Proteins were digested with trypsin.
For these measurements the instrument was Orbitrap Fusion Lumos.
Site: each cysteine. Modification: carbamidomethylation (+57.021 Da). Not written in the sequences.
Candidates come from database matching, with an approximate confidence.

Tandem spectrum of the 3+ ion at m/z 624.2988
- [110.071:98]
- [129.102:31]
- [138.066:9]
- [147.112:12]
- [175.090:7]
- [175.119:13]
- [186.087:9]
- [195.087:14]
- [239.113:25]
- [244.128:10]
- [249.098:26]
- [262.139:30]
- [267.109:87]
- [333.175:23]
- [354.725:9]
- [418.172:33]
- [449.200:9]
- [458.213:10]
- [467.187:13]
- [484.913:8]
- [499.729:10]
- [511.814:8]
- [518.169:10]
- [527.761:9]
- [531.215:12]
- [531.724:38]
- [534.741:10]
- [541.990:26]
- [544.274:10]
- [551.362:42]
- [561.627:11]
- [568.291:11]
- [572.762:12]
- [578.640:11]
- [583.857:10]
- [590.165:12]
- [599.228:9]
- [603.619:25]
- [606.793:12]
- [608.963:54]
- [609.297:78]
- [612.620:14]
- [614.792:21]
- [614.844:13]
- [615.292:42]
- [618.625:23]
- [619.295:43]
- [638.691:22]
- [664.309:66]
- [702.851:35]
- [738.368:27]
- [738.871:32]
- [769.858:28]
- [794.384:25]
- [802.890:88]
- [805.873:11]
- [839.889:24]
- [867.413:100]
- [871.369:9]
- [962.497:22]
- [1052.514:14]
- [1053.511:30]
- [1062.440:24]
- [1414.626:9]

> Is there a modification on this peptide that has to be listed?
Yes, it bears formylation on S16.

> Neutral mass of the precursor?
Multiplying (m/z − 1.00728) by 3 gives a neutral mass of 1869.875 Da.

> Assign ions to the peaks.
147.112 → y1+ +K
262.139 → y2+ +S(fo)
333.175 → y3+ +A
544.274 → y5+ +PN
702.851 → y13++
738.368 → y14++ +A
802.890 → y15++ +E
867.413 → y16++ +E
267.109 → b2+ +HE
467.187 → b4+ +EA
664.309 → b12++
769.858 → b14++ +PN
129.102 → y1-H2O+
244.128 → y2-H2O+
794.384 → y15-NH3++
249.098 → b2-H2O+
449.200 → b8-NH3++
239.113 → a2+
618.625 → prec-NH3+++
186.087 → NA internal
195.087 → GH internal
110.071 → immonium H
738.871 → y14++ 13C

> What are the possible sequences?
HEEAPGHRPTTNPNAS(fo)K
Probability: 90%
Other candidates: none

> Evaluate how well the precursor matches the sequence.
Calculation gives m/z 624.2979, hence an error of +1.5 ppm.

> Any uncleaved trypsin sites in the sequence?
None present.